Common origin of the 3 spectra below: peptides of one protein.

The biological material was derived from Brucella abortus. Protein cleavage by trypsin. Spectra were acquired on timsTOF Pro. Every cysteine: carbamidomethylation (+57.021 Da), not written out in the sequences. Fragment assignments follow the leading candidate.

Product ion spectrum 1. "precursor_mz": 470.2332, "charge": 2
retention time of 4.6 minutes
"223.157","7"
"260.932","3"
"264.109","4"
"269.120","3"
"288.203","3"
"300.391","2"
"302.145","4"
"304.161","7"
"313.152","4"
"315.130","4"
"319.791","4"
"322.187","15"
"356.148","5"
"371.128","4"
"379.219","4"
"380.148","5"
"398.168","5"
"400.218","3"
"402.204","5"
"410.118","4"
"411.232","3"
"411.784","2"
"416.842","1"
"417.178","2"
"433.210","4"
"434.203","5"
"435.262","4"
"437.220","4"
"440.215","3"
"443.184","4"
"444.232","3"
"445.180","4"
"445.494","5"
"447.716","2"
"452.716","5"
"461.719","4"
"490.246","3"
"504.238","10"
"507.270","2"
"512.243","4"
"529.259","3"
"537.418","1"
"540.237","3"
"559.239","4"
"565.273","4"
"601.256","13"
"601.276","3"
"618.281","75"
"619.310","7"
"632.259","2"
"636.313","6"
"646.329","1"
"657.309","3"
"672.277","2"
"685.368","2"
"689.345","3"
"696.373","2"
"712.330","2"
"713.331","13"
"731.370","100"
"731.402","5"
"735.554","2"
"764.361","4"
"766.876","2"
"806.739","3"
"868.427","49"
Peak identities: 304.161 [y2]; 433.210 [y3]; 504.238 [y4]; 618.281 [y5]; 731.370 [y6]; 868.427 [y7]; 322.187 [b3]; 507.270 [b5]; 636.313 [b6]; 601.256 [y5-NH3]; 490.246 [b5-NH3]; 461.719 [precursor-NH3(2+)]; 315.130 [internal-NAE]
First choice: AHLNAEER - 90%

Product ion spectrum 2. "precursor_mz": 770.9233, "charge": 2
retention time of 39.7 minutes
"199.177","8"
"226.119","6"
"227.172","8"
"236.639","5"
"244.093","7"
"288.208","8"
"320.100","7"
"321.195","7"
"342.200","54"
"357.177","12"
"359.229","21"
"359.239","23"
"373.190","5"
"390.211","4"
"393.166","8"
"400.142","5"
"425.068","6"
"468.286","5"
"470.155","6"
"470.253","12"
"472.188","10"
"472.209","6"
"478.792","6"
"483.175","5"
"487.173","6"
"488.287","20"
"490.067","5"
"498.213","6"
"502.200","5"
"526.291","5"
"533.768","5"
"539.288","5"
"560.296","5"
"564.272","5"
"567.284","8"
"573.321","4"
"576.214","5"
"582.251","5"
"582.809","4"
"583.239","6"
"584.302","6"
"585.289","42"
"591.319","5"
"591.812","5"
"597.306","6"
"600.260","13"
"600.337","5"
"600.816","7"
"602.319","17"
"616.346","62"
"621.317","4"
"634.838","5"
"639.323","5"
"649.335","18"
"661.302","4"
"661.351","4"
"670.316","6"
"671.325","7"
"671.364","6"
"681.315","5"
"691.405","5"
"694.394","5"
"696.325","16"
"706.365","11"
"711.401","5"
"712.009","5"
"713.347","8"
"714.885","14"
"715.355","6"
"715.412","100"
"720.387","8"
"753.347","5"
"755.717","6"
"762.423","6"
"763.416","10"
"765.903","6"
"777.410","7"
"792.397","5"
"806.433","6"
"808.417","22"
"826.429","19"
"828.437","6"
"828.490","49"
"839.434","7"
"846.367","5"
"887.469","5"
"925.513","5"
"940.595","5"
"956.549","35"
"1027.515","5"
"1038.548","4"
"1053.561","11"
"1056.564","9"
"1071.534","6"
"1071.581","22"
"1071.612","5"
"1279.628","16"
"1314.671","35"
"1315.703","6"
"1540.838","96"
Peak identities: 288.208 [y2]; 359.239 [y3]; 488.287 [y4]; 616.346 [y5]; 715.412 [y6]; 828.490 [y7]; 956.549 [y8]; 1071.581 [y9]; 1314.671 [y11]; 227.172 [b2]; 342.200 [b3]; 470.253 [b4]; 585.289 [b5]; 713.347 [b6]; 826.429 [b7]; 925.513 [b8]; 1053.561 [b9]; 591.319 [y10-H2O(2+)]; 591.812 [y10-NH3(2+)]; 649.335 [y11-NH3(2+)]; 567.284 [b5-H2O]; 696.325 [b6-NH3]; 808.417 [b7-H2O]; 199.177 [a2]; 1540.838 [precursor]; 244.093 [internal-DQ]; 357.177 [internal-LDQ]
First choice: LLDQDQIVQEALR - 99%

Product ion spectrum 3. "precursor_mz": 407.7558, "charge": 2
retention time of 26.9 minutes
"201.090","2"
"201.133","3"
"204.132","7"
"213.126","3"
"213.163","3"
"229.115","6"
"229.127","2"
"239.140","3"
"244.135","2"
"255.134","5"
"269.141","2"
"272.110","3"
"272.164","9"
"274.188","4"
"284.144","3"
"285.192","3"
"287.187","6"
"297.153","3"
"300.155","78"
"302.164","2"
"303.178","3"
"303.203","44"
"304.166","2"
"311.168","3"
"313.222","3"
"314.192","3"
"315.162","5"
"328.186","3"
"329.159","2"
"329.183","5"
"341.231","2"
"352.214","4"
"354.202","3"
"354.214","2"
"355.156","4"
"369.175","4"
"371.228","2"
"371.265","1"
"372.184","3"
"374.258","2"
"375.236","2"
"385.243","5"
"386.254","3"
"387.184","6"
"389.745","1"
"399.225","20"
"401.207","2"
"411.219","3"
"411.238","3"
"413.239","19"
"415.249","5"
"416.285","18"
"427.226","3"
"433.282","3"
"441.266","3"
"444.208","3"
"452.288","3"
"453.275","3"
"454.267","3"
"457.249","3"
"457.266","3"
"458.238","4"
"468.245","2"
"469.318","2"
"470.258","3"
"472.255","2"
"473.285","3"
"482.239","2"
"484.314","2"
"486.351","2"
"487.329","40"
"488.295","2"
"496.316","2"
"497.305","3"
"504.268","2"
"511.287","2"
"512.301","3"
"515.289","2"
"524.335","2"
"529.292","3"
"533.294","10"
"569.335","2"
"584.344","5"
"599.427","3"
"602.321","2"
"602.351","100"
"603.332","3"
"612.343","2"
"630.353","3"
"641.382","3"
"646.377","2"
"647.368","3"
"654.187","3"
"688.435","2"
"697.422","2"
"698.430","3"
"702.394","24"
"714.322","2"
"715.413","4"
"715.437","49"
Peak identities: 204.132 [y2]; 303.203 [y3]; 416.285 [y4]; 487.329 [y5]; 602.351 [y6]; 715.437 [y7]; 213.163 [b2]; 328.186 [b3]; 399.225 [b4]; 512.301 [b5]; 285.192 [y3-H2O]; 584.344 [y6-H2O]; 697.422 [y7-H2O]; 371.228 [a4]; 484.314 [a5]; 300.155 [internal-LDA]; 413.239 [internal-LDAL]
First choice: VLDALVGK - 99%

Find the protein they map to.
ATP-dependent protease ATPase subunit HslU (hslU, Q57AH9).

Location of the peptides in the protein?
AHLNAEER (123-130), VLDALVGK (131-138), LLDQDQIVQEALR (224-236).

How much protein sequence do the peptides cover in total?
7% of the protein: 29 of 434 residues.